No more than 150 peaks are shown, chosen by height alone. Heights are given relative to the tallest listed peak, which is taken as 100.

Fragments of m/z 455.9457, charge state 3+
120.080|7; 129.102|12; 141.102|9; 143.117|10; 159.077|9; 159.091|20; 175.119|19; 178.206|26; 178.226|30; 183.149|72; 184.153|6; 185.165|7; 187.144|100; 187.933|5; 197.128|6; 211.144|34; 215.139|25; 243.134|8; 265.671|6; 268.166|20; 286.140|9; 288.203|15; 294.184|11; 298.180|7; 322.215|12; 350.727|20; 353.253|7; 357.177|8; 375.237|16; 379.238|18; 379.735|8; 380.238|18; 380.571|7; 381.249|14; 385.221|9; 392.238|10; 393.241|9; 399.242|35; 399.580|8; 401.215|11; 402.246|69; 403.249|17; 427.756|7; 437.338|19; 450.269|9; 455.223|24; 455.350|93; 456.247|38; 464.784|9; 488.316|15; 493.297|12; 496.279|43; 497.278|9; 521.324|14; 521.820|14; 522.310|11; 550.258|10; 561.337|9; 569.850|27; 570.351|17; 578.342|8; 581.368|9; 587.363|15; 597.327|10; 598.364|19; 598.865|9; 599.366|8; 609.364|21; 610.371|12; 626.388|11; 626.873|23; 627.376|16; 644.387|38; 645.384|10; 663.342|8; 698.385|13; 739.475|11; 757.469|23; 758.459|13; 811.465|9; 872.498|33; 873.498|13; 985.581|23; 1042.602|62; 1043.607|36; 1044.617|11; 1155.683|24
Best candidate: IPLGLDLK(+114.04)NLR - 99%
Mods: a diglycine remnant of ubiquitin on K8
Molecular formula: C61H108N18O17
Calculated mass: 1364.8140 Da
Precursor error: +0.9 ppm
Cleavages seen: 10 of 10
From protein: SURP and G-patch domain-containing protein 2 (SUGP2, Q8IX01)
Residues: 298-308
Order taken from the database: none
Interpreted peaks:
| m/z | ion |
|---|---|
| 175.119 | y1+ |
| 183.149 | a2+ |
| 184.153 | a2+ 13C |
| 211.144 | b2+ |
| 268.166 | int PLG |
| 286.140 | int GLD |
| 288.203 | y2+ |
| 353.253 | a4+ |
| 379.238 | y5++ |
| 381.249 | b4+ |
| 385.221 | y3-NH3+ |
| 402.246 | y3+ |
| 403.249 | y3+ 13C |
| 450.269 | prec-NH3+++ |
| 493.297 | y7++ |
| 496.279 | int PLGLD |
| 497.278 | int PLGLD 13C |
| 578.342 | y9++ |
| 581.368 | a6+ |
| 587.363 | b10-H2O++ |
| 609.364 | b6+ |
| 610.371 | b6+ 13C |
| 626.873 | y10++ |
| 627.376 | y10++ 13C |
| 644.387 | y4+ |
| 757.469 | y5+ |
| 872.498 | y6+ |
| 873.498 | y6+ 13C |
| 985.581 | y7+ |
| 1042.602 | y8+ |
| 1043.607 | y8+ 13C |
| 1044.617 | y8+ 13C2 |
| 1155.683 | y9+ |

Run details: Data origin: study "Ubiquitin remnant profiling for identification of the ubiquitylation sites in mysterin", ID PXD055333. Organism: Homo sapiens. Sample conditions: strain: HEK293T; material: cells; genotype: mysterin RING finger mutant (H4014N) overexpression; extract: K-ε-GG ubiquitin remnant peptide enrichment. Digested with trypsin. The fragmentation method was HCD, and the measurements were made on Orbitrap Fusion Lumos.